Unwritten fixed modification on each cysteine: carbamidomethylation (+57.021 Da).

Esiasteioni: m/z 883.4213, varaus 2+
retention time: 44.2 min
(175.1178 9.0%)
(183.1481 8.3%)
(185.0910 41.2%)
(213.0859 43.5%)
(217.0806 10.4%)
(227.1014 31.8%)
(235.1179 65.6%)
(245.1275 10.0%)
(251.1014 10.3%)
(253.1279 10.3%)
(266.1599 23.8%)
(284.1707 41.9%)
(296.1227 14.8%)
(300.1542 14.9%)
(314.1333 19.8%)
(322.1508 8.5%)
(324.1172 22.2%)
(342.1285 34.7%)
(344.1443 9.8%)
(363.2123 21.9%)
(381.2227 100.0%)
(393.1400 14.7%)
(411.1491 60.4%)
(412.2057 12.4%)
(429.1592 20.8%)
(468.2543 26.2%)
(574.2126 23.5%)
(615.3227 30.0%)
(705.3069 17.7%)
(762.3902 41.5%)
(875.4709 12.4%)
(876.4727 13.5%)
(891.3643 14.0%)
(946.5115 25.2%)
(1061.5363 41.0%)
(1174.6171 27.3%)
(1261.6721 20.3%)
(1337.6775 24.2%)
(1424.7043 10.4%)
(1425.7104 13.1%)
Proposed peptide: DPESYLDAIFFSPHK (confidence 99%)
Chemical formula: C83H116N18O25
Intensity explained: 89%
Source protein: Aminotransferase, class V (Fjoh_2795, A5FG50)
Protein positions: 241-255
Organism: Flavobacterium johnsoniae
Precursor neutral mass: 1764.828 Da
Order not fixed by the main ion series: D1-P2, H14-K15
Ion assignments: y2 284.1707; y3 381.2227; y4 468.2543; y5 615.3227; y6 762.3902; y7 875.4709; y8 946.5115; y9 1061.5363; y10 1174.6171; y11 1337.6775; y12 1424.7043; b2 213.0859; b3 342.1285; b4 429.1592; b6 705.3069; b8 891.3643; y2-H2O 266.1599; y3-H2O 363.2123; b3-H2O 324.1172; b4-H2O 411.1491; b5-H2O 574.2126; a2 185.0910; a3 314.1333; internal-ES 217.0806; internal-PE 227.1014; internal-PH 235.1179; internal-SY 251.1014; internal-LDA 300.1542; internal-SPH 322.1508; y7 iso1 876.4727; y12 iso1 1425.7104

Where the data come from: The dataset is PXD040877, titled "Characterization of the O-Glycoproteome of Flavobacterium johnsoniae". In terms of species, the sample is from Flavobacterium johnsoniae UW101. Sample conditions: strain: UW101; material: soluble fraction; extract: SDS-PAGE gel bands, trypsin digest. Protease used: trypsin. The instrument in this experiment was Orbitrap Fusion Lumos.